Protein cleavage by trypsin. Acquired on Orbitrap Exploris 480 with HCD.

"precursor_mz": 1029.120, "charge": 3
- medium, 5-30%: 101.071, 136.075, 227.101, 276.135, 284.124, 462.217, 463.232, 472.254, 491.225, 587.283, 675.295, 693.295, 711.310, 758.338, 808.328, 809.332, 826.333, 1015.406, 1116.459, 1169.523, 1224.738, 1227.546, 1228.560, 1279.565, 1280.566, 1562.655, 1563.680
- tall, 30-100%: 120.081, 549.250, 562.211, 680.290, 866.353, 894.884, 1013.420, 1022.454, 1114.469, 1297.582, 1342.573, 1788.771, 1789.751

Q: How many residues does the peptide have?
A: The peptide is 28 residues long.

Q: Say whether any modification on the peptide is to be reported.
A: No modification to report.

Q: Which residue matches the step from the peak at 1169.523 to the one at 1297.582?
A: The gap comes to 128.059. The residue that fits is glutamine (Q), residue mass 128.059.

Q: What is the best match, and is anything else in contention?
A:
* GTQGFGYDPVFQPEGYDITFGEMSGEEK (0.99)

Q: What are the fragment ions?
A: y10 (1114.469), y8 (866.353), y9 (1013.420), F immonium (120.081), int. PEGYD (562.211), b12 (1297.582), y16 (1788.771), b10 (1022.454), y16^2+ (894.884), y5 (549.250), y12 (1342.573), y6 (680.290), b8 (826.333), y7 (809.332), y4 (462.217), y11 isotope (1228.560), y14 (1562.655), b11 (1169.523), Q immonium (101.071), b15-NH3 (1563.680), int. PE (227.101), int. PEG (284.124), y11 (1227.546), Y immonium (136.075), int. PVFQ (472.254), b7-H2O (693.295), b8-H2O (808.328), int. PEGYDI (675.295), b12-NH3 (1280.566), int. FQ (276.135), b5 (491.225), b12-H2O (1279.565), b7 (711.310), a5 (463.232)